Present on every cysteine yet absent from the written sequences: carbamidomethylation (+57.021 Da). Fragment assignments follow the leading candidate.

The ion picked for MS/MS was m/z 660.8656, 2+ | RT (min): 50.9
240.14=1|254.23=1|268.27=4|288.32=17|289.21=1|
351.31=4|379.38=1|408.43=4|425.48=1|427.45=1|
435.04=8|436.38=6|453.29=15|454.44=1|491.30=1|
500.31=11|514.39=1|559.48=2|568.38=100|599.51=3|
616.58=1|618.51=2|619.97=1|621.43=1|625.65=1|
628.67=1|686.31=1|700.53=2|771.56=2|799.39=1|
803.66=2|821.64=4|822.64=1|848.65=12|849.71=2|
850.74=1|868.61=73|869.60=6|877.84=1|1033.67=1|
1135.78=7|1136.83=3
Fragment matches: 288.32: y2, 500.31: y4, 599.51: y5, 700.53: y6, 868.61: y8, 435.04: y8^2, 1135.78: y11, 568.38: y11^2, 453.29: b5, 621.43: b7, 821.64: b9, 1033.67: b11, 436.38: b5-NH3, 454.44: b5 M+1, 822.64: b9 M+1, 869.60: y8 M+1, 1136.83: y11 M+1
First choice: GQPGLPATVPDIR, 0.99
PTMs: none | Chemical formula: C58H97N17O18 | Calculated monoisotopic mass: 1319.7197 Da | Matched intensity: 83% | Bonds covered: 6 of 12 | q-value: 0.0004 | Neutral mass: 1319.717 Da | Order not shown by the fragments: G1-Q2, P3-L5, P6-A7, P10-D11, I12-R13

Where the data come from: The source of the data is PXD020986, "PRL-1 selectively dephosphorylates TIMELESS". Organism: Drosophila melanogaster. Sample details: strain: S2; material: cells, immunoprecipitated gel band. The enzyme used for digestion was trypsin. These are CID spectra acquired on LTQ Orbitrap Elite. Fragment masses are of low resolution, good to about 0.5 m/z.